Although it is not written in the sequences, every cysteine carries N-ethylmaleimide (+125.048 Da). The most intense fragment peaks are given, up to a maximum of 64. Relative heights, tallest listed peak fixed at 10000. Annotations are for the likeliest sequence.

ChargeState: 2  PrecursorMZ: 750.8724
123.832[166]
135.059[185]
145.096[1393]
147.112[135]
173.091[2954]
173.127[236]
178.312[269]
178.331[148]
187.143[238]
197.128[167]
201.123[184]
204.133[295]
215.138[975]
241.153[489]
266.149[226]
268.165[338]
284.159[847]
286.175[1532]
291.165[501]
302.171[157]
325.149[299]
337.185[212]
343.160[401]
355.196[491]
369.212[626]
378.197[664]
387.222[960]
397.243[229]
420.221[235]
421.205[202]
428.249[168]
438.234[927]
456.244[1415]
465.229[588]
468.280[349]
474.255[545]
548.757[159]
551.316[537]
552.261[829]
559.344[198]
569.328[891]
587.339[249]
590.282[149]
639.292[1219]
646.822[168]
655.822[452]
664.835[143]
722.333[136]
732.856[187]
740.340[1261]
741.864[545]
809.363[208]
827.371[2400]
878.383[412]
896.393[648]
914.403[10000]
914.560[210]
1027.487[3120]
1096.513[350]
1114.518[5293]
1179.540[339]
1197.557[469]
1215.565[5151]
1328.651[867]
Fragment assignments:
147.112  y1 +K
204.133  y2 +G
291.165  y3 +S
378.197  y4 +S
465.229  y5 +S
552.261  y6 +S
639.292  y7 +S
740.340  y8 +T
827.371  y9 +S
914.403  y10 +S
1027.487  y11 +I
1114.518  y12 +S
1215.565  y13 +T
1328.651  y14 +L
664.835  y14++
173.091  b2 +TA
286.175  b3 +L
387.222  b4 +T
474.255  b5 +S
587.339  b6 +I
722.333  y8-H2O
809.363  y9-H2O
896.393  y10-H2O
1096.513  y12-H2O
548.757  y12-H2O++
1197.557  y13-H2O
655.822  y14-H2O++
268.165  b3-H2O
369.212  b4-H2O
456.244  b5-H2O
569.328  b6-H2O
145.096  a2
559.344  a6
741.864  parent-H2O++
173.127  int. SI-CO
187.143  int. LT-CO
197.128  int. LT-H2O
201.123  int. SI
215.138  int. LT
284.159  int. LTS-H2O
302.171  int. LTS
Peptide: TALTSISSTSSSSSGK - 99%
Modifications: none
Monoisotopic mass: 1499.7315 Da
Backbone bonds with an ion: 14 of 15
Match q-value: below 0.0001
Precursor neutral mass: 1499.730 Da

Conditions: The study's record names Yarrowia lipolytica and Rhodotorula toruloides. Experimental condition: strain: IFO0880; material: cells; method: label-free data-dependent acquisition, Orbitrap Fusion Lumos. Enzyme: trypsin. Fragmentation type: HCD.